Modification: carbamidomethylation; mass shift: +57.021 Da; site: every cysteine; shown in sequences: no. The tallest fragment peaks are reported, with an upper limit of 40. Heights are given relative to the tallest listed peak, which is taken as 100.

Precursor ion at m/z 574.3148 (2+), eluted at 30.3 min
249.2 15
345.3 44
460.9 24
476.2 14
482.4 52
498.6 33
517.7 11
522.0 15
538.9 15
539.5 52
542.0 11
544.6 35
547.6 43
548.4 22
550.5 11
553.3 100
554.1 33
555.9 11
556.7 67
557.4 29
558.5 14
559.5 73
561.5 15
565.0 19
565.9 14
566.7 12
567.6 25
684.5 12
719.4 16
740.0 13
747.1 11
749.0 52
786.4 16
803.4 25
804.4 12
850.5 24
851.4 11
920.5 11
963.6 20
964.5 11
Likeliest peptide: IAIM[Oxidation]NLMPTK
Confidence: 80%
Other candidates: IAIMNLM[Oxidation]PTK (20%)
The site of the modification is ambiguous.
Neutral mass: 1146.615 Da
Labelled peaks, assuming the first:
- y3, 345.3
- y4, 476.2
- y7, 850.5
- y8, 963.6
- y8++, 482.4
- b7, 803.4
- b7-NH3, 786.4
- b7 isotope, 804.4
- y7 isotope, 851.4
- y8 isotope, 964.5

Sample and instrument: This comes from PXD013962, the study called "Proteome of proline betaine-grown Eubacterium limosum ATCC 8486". The specimen is from Eubacterium limosum. Recorded for this sample: strain: ATCC 8486; material: cells; medium: defined medium with 50 mM proline betaine; treatment: growth substrate proline betaine. Protease used: trypsin. Data acquired on Orbitrap Fusion. Fragment m/z values are accurate only to about 0.5.